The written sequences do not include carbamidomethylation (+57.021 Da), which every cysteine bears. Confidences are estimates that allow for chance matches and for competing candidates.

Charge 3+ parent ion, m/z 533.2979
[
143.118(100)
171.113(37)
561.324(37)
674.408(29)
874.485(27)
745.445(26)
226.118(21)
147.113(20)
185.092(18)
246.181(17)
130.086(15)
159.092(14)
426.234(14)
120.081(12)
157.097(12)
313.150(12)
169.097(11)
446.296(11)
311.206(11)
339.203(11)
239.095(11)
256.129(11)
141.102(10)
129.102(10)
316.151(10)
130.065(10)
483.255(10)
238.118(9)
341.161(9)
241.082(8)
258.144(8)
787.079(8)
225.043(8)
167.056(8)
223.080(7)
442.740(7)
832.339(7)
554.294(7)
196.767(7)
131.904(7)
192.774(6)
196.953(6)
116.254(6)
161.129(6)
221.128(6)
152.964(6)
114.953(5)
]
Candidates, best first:
- AVSPAGLQEAIDSLVK: firm
Mods: none | Chemical formula: C70H120N18O24 | Precursor error: -0.3 ppm | Explained intensity: 73% | Backbone bonds with an ion: 11 of 15 | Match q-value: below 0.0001 | Species: Dicentrarchus labrax
Annotation: 147.113: y1 | 246.181: y2 | 446.296: y4 | 561.324: y5 | 674.408: y6 | 745.445: y7 | 874.485: y8 | 171.113: b2 | 258.144: b3 | 426.234: b5 | 483.255: b6 | 129.102: y1-H2O | 130.086: y1-NH3 | 143.118: a2 | 141.102: int PA-CO | 157.097: int SP-CO | 169.097: int PA | 185.092: int SP | 226.118: int PAG | 238.118: int SPA-H2O | 256.129: int SPA | 313.150: int SPAG | 316.151: int IDS | 339.203: int PAGL

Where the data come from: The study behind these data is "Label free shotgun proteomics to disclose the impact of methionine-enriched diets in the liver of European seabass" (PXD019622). Species sampled: Dicentrarchus labrax. Conditions of this sample: material: liver; time: 85 days of feeding. Enzyme used for proteolysis: trypsin. Run on Q Exactive.